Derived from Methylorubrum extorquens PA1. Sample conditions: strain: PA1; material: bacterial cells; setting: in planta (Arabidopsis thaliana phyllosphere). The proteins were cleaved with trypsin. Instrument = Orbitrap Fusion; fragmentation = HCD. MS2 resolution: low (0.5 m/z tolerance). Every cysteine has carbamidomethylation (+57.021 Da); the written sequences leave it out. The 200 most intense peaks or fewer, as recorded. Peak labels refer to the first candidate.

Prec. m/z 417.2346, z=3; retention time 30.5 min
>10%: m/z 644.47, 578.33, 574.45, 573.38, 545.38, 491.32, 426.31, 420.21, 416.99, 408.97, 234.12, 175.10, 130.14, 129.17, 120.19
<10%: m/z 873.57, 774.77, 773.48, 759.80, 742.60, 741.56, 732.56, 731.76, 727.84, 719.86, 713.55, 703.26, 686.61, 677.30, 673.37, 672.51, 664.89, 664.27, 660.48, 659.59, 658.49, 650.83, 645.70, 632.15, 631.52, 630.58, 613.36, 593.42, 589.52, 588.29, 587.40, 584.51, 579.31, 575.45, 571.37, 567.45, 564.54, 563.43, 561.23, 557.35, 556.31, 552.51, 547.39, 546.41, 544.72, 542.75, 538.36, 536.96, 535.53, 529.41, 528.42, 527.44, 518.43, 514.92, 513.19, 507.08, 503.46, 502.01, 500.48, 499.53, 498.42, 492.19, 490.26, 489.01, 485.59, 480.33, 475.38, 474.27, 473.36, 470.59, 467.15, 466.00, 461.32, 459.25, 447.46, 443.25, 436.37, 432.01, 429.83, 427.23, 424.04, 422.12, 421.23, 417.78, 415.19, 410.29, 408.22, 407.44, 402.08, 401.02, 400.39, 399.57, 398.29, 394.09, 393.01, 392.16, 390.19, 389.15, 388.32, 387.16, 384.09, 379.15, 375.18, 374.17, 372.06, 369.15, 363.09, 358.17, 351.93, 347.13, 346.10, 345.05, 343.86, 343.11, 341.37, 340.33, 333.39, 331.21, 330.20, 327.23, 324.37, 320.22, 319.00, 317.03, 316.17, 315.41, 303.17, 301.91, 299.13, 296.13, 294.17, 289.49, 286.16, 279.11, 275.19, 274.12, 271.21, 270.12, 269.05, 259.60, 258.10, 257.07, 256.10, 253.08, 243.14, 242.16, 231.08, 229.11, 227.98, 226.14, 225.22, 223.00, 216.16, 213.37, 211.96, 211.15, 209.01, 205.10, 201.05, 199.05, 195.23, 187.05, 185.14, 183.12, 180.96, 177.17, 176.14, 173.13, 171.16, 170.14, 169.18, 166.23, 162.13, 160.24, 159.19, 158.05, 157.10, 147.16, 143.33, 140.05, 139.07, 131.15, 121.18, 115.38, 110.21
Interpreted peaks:
ion	m/z
y1	147.16
y2	234.12
y4	420.21
y5	491.32
y6	578.33
y7	677.30
b3	369.15
b4	426.31
b5	573.38
b6	672.51
y1-NH3	130.14
y2-H2O	216.16
b4-H2O	408.22
a5	545.38
a1 or y1-H2O	129.17
imm F	120.19
y4 M+1	421.23
b4 M+1	427.23
y5 M+1	492.19
b5 M+1	574.45
y6 M+1	579.31
b6 M+1	673.37
Possible peptides:
  RIVGFVSAGESK, near certain
Modifications: none; Calculated mass: 1248.6826 Da; Matched intensity: 41%; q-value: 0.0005; Neutral mass: 1248.682 Da; Residues the ladder does not order: R1-V3, G9-E10